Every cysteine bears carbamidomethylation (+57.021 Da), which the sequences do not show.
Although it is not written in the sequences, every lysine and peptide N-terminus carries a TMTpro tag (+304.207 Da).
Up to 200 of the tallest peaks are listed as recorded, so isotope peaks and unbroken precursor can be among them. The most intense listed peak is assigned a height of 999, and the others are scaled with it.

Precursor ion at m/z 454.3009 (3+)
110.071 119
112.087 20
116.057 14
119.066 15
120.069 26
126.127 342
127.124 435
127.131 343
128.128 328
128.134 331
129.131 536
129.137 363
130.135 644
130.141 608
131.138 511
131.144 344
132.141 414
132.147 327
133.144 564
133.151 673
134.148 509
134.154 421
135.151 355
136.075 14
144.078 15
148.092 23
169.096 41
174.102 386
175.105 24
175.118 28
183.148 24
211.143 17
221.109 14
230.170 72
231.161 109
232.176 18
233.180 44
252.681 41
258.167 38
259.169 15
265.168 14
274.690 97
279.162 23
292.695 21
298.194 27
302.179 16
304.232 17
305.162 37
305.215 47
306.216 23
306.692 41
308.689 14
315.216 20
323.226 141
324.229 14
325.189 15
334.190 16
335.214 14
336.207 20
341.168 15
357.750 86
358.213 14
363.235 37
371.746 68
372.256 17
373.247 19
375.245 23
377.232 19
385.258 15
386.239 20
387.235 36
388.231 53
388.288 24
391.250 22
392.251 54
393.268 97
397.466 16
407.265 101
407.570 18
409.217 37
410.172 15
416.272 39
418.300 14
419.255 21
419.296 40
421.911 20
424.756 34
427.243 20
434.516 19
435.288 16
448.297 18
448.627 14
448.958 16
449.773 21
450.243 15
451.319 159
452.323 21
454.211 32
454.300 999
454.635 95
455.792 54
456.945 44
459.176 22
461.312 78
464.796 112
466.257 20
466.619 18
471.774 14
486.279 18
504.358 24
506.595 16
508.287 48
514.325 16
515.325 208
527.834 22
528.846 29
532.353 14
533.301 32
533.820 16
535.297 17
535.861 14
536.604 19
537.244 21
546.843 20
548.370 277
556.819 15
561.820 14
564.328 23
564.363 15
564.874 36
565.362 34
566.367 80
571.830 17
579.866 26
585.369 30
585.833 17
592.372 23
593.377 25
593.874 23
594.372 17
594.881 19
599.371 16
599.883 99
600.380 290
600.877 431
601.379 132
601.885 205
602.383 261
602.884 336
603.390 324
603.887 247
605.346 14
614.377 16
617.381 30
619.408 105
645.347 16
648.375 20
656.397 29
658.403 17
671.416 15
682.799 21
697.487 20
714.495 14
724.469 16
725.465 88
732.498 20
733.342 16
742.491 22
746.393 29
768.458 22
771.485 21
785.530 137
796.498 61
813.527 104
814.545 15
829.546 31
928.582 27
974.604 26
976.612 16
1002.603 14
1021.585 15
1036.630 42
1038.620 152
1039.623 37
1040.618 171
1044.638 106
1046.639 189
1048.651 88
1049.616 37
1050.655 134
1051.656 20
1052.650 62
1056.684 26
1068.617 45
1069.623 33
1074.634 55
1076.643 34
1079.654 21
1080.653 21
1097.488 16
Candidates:
1. RAPLAPK: 99%
Formula: C50[13C]14H111N13[15N]4O14
Calculated mass: 1359.8847 Da
Mass error: -2.8 ppm
Bond coverage: 6 of 6
From protein: Alpha-aminoadipic semialdehyde synthase, mitochondrial (AASS, Q9UDR5)
Protein positions: 39-45
Taxon: Homo sapiens
Measured neutral mass: 1359.881 Da
Stretches of unproven order: none
Assignments:
454.300  prec³⁺
133.151  reporter
130.135  reporter
130.141  reporter
133.144  reporter
129.131  reporter
131.138  reporter
134.148  reporter
127.124  reporter
134.154  reporter
132.141  reporter
129.137  reporter
135.151  reporter
131.144  reporter
127.131  reporter
126.127  reporter
128.134  reporter
128.128  reporter
132.147  reporter
548.370  y(2)
602.383  y(3)-NH3
515.325  b(2)-NH3
451.319  y(1)
785.530  a(5)
231.161  b(1)²⁺
619.408  y(3)
813.527  b(5)
407.265  b(5)²⁺
274.690  y(2)²⁺
454.635  prec³⁺ iso1
725.465  b(4)-NH3
461.312  b(1)
371.746  b(4)²⁺
796.498  b(5)-NH3
305.215  tag ion
306.692  b(3)-NH3²⁺
258.167  b(2)-NH3²⁺
363.235  b(4)-NH3²⁺
829.546  y(5)
504.358  a(2)
742.491  b(4)
452.323  y(1) iso1
112.087  R-NH3 immonium
732.498  y(4)
448.297  prec-H2O³⁺
724.469  b(4)-H2O
448.958  prec-H2O³⁺ iso2
448.627  prec-H2O³⁺ iso1
714.495  a(4)
532.353  b(2)

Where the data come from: Sample origin: Homo sapiens. Experimental condition: run type: fraction series; material: spinal cord tissue; extract: high-pH reversed-phase peptide fraction; fraction: 25. Protein cleavage by trypsin. Fragment spectra were generated by HCD and measured on Orbitrap Astral.